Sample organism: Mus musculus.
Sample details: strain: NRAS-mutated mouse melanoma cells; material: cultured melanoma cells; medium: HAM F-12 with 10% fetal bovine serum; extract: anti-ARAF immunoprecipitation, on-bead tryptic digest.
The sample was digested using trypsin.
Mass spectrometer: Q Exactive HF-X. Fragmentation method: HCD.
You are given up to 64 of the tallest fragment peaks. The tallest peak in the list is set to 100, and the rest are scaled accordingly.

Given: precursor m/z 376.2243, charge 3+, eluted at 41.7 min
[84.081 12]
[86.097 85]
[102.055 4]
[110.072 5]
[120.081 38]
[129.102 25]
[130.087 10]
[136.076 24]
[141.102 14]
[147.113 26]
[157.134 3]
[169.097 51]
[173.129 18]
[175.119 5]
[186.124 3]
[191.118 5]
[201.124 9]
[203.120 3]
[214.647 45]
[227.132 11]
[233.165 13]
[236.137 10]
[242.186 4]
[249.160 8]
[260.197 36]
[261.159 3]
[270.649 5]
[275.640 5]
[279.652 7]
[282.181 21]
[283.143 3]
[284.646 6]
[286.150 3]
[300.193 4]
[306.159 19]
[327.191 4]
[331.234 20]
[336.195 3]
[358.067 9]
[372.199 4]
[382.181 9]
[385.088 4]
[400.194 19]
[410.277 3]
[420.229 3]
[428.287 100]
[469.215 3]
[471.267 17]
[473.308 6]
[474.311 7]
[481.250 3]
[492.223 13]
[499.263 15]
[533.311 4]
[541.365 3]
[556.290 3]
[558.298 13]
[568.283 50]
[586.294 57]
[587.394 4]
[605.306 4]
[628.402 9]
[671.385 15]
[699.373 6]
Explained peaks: 147.11 is y1 +K; 260.20 is y2 +L; 331.23 is y3 +A; 428.29 is y4 +P; 214.65 is y4²⁺; 541.37 is y5 +L; 628.40 is y6 +S; 286.15 is b2 +ER; 400.19 is b4 +GG; 499.26 is b5 +V; 586.29 is b6 +S; 699.37 is b7 +L; 129.10 is y1-H2O; 130.09 is y1-NH3; 242.19 is y2-H2O; 410.28 is y4-H2O; 382.18 is b4-H2O; 481.25 is b5-H2O; 568.28 is b6-H2O; 284.65 is b6-H2O²⁺; 102.06 is a1; 372.20 is a4; 471.27 is a5; 558.30 is a6; 671.39 is a7; 141.10 is internal PA-CO; 169.10 is internal PA; 173.13 is internal SL-CO; 201.12 is internal SL; 282.18 is internal LPA; 300.19 is internal VSL; 84.08 is imm(K-NH3); 86.10 is imm(L/I)
Rank 1: ERGGVSLPALK (confidence 0.99)
Elemental formula: C49H87N15O15 | Calculated mass: 1125.6506 Da | Precursor mass error: +0.4 ppm | Share of listed intensity explained: 75% | Bonds covered: 8 of 10 | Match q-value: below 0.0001 | Neutral mass: 1125.651 Da | Order not fixed by the main ion series: E1-R2